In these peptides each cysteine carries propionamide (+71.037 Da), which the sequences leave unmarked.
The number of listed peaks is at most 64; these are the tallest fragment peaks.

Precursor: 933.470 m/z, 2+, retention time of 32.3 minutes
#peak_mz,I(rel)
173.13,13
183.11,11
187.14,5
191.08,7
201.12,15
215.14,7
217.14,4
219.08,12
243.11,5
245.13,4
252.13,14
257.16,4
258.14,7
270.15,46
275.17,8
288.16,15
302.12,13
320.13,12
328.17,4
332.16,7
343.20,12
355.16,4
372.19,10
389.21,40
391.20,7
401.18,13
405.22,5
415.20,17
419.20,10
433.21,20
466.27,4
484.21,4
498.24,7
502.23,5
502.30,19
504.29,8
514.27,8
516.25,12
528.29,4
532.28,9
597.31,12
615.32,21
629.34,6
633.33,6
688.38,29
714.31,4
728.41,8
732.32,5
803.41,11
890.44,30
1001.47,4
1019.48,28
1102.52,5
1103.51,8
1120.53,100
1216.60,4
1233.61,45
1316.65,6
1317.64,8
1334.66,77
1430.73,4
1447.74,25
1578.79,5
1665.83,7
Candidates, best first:
  VTSMLTITESDWLNQK: 0.99
Modified residues: none | Elemental formula: C81H132N20O28S | Theoretical neutral mass: 1864.9241 Da | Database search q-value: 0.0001 | Stretches of unproven order: V1-T2, Q15-K16
Assigned peaks:
173.13  a2
183.11  b2-H2O
187.14  int LT-CO
191.08  int SM-CO
201.12  b2
215.14  int LT
217.14  int ML-CO
219.08  int SM
243.11  int NQ
245.13  int ML
257.16  y2-H2O
258.14  y2-NH3
270.15  b3-H2O
275.17  y2
288.16  b3
302.12  int TSM-H2O
320.13  int TSM
332.16  int SML
372.19  y3-NH3
389.21  y3
391.20  a4
401.18  b4-H2O
415.20  int DWL
419.20  b4
433.21  int TSML
502.23  int SDWL
502.30  y4
504.29  a5
514.27  b5-H2O
532.28  b5
615.32  b6-H2O
633.33  b6
688.38  y5
728.41  b7-H2O
803.41  y6
890.44  y7
1001.47  y8-H2O
1019.48  y8
1102.52  y9-H2O
1103.51  y9-NH3
1120.53  y9
1233.61  y10
1316.65  y11-H2O
1317.64  y11-NH3
1334.66  y11
1430.73  y12-NH3
1447.74  y12
1578.79  y13
1665.83  y14

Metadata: Peptides were generated by digestion with trypsin. Acquired on Orbitrap Exploris 240 with HCD.